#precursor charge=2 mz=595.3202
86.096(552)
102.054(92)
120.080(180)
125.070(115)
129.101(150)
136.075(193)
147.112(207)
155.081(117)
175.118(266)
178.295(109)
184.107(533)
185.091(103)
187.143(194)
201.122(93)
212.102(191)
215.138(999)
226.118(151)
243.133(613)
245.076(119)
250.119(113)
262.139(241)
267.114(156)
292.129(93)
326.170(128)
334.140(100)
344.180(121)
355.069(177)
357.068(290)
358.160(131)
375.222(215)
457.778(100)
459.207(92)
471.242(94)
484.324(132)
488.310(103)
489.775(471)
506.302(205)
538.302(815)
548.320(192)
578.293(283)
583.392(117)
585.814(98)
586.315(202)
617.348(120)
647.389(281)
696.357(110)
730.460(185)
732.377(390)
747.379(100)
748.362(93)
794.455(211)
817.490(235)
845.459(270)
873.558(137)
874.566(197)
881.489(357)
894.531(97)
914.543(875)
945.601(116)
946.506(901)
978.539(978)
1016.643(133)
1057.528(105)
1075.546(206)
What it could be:
1. NPPSFVM(+15.99)LLR [0.99]
Formula: C54H88N14O14S
Calculated mass: 1188.6325 Da
Precursor error: -5.6 ppm
Share of listed intensity explained: 46%
Backbone bonds with an ion: 7 of 9
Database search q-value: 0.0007
Protein: Archaeal Rqc2 homolog aRqcH (rqcH, A0A8T4H058)
Measured neutral mass: 1188.626 Da
Marked peaks: 978.539 y8 | 914.543 y8-64 | 538.302 y9^2 | 86.096 immonium L/I | 184.107 a2 | 489.775 y8^2 | 881.489 y7 | 647.389 y5 | 175.118 y1 | 817.490 y7-64 | 794.455 y6 | 506.302 y9-64^2 | 586.315 p-18^2 | 548.320 y4 | 212.102 b2 | 730.460 y6-64 | 120.080 immonium F | 484.324 y4-64 | 583.392 y5-64 | 457.778 y8-64^2 | 292.129 b3-17

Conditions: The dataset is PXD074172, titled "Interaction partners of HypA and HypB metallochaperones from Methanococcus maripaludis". The biological material was derived from Methanococcus maripaludis. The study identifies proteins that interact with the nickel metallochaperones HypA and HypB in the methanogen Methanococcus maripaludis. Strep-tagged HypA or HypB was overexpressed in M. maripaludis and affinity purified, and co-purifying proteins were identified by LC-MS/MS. Sample conditions: material: Strep-Tactin affinity-purified protein complexes. Proteolysis was carried out with trypsin. The mass spectrometer used for acquisition was Orbitrap Fusion Lumos.